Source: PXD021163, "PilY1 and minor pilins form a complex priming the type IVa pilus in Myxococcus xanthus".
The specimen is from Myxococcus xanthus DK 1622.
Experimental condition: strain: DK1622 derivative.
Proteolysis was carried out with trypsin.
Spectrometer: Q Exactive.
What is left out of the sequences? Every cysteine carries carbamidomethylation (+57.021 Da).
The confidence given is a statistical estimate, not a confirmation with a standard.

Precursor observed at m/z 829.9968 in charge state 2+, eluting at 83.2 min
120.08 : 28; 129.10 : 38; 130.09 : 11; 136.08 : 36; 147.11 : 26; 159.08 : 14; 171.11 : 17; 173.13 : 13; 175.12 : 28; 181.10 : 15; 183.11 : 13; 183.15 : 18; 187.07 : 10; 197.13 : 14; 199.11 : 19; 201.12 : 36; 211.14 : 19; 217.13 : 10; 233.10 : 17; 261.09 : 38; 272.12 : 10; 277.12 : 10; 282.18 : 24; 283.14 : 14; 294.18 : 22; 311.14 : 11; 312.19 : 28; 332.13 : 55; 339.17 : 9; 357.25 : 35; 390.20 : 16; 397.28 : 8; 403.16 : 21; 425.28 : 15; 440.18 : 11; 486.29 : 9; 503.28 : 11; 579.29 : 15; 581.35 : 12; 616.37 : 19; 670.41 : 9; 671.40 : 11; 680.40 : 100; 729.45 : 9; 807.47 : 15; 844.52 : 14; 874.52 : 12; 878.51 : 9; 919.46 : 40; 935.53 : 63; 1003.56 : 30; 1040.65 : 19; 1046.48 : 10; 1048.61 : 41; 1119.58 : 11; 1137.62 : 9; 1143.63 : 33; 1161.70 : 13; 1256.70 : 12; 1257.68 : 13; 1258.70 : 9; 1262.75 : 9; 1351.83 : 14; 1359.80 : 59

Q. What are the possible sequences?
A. LSVPTLLGAHALEPLK
Conf.: secure, 99%
Could also be: -

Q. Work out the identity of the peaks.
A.
129.10: y1-H2O
130.09: y1-NH3
147.11: y1
173.13: a2
183.11: b2-H2O
201.12: b2
282.18: b3-H2O
294.18: int(PTL-H2O)
312.19: int(PTL)
357.25: y3
425.28: int(PTLL)
486.29: y4
581.35: y11 2+
670.41: y6
671.40: y13-H2O 2+
680.40: y13 2+
807.47: y7
878.51: y8
935.53: y9
1048.61: y10
1161.70: y11
1262.75: y12
1359.80: y13

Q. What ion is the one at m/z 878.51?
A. Ion y8 is the peak at m/z 878.51: the last 8 residues (AHALEPLK), charge 1+.

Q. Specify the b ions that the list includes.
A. b2.

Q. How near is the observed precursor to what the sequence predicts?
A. The calculated m/z equals 829.9956; accordingly, the error equals +1.4 ppm.